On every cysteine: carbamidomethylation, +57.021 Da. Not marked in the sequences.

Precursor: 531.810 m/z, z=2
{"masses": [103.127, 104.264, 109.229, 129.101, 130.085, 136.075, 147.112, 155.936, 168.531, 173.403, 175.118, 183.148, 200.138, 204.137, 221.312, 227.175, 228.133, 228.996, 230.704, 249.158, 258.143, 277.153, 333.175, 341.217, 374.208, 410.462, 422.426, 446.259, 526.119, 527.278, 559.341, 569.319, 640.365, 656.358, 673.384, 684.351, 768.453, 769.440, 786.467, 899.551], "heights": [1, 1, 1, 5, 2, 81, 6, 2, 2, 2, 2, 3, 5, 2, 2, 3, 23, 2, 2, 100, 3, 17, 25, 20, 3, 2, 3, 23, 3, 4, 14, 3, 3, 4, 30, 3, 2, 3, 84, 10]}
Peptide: YIINILGEK, 99%
PTMs: none; Theoretical neutral mass: 1061.6121 Da; Matched intensity: 91%; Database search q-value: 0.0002; Residues whose order the peaks leave open: G7-E8
Fragment annotation:
y1-H2O	129.10
y1-NH3	130.09
immonium Y	136.08
y1	147.11
int(IN-CO)	200.14
int(II)	227.18
int(IN)	228.13
a2	249.16
y2-H2O	258.14
b2	277.15
y3	333.18
int(IIN)	341.22
y4	446.26
y5	559.34
y6-NH3	656.36
y6	673.38
y7-H2O	768.45
y7-NH3	769.44
y7	786.47
y8	899.55

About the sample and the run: The sample was obtained from Flavobacterium johnsoniae UW101. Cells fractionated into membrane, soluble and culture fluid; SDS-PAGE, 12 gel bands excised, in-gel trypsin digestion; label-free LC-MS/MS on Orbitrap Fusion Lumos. Sample details: strain: UW101; material: soluble fraction; extract: SDS-PAGE gel bands, trypsin digest. Digestion of the proteins employed trypsin. The mass spectrometer used for acquisition was Orbitrap Fusion Lumos.